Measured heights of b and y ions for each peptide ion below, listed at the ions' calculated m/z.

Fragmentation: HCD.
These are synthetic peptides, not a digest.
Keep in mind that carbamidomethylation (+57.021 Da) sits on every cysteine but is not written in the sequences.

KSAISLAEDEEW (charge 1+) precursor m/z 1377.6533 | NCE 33
-----
- 205.097 = 700 [y1]
- 216.134 = 1000 [b2]
- 287.171 = 2100 [b3]
- 334.140 = 800 [y2]
- 400.255 = 7402 [b4]
- 487.287 = 6099 [b5]
- 600.372 = 10000 [b6]
- 671.409 = 8799 [b7]
- 707.252 = 400 [y5]
- 778.289 = 700 [y6]
- 800.451 = 6899 [b8]
- 891.373 = 400 [y7]
- 915.478 = 9902 [b9]
- 978.405 = 400 [y8]
- 1044.521 = 5601 [b10]
- 1173.563 = 5898 [b11]
-----

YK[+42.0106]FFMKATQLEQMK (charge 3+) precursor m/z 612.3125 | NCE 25
-----
- 136.075 = 2000 [immonium Y]
- 147.113 = 300 [y1]
- 278.153 = 300 [y2]
- 334.176 = 3501 [b2]
- 406.212 = 200 [y3]
- 479.746 = 300 [b7 2+]
- 481.245 = 600 [b3]
- 530.270 = 200 [b8 2+]
- 535.254 = 400 [y4]
- 538.792 = 500 [y9 2+]
- 594.299 = 200 [b9 2+]
- 604.312 = 800 [y10 2+]
- 628.313 = 300 [b4]
- 648.339 = 800 [y5]
- 677.846 = 1700 [y11 2+]
- 751.381 = 10000 [y12 2+]
- 759.353 = 400 [b5]
- 776.397 = 500 [y6]
- 779.392 = 100 [b12 2+]
- 836.433 = 1400 [y13 2+]
- 877.445 = 700 [y7]
- 948.482 = 700 [y8]
- 1076.577 = 200 [y9]
-----

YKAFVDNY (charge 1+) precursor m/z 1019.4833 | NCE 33
-----
- 292.166 = 10000 [b2]
- 296.124 = 2600 [y2]
- 363.203 = 9102 [b3]
- 411.151 = 2400 [y3]
- 510.271 = 6201 [b4]
- 609.340 = 7700 [b5]
- 657.288 = 1200 [y5]
- 724.366 = 4800 [b6]
- 728.325 = 800 [y6]
- 838.409 = 2700 [b7]
- 856.420 = 3201 [y7]
-----

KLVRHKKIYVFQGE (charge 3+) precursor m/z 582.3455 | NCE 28
-----
- 148.060 = 5098 [y1]
- 205.082 = 10000 [y2]
- 242.186 = 100 [b2]
- 333.140 = 1100 [y3]
- 381.758 = 300 [b6 2+]
- 445.806 = 200 [b7 2+]
- 480.209 = 400 [y4]
- 497.356 = 200 [b4]
- 502.348 = 400 [b8 2+]
- 583.880 = 700 [b9 2+]
- 633.414 = 3101 [b10 2+]
- 634.415 = 1600 [b5]
- 706.948 = 3799 [b11 2+]
- 752.425 = 200 [y12 2+]
- 770.977 = 5200 [b12 2+]
- 799.488 = 1600 [b13 2+]
- 808.967 = 500 [y13 2+]
-----

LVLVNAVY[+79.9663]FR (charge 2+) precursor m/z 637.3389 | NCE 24
-----
- 175.119 = 200 [y1]
- 213.160 = 6099 [b2]
- 322.187 = 500 [y2]
- 326.244 = 5200 [b3]
- 425.186 = 700 [y6 2+]
- 425.312 = 1600 [b4]
- 474.721 = 500 [y7 2+]
- 531.263 = 2900 [y8 2+]
- 539.355 = 400 [b5]
- 565.217 = 2300 [y3]
- 580.797 = 400 [y9 2+]
- 610.392 = 700 [b6]
- 664.285 = 3401 [y4]
- 709.461 = 200 [b7]
- 735.323 = 3301 [y5]
- 849.365 = 10000 [y6]
- 948.434 = 5000 [y7]
- 1061.518 = 4900 [y8]
- 1160.586 = 100 [y9]
-----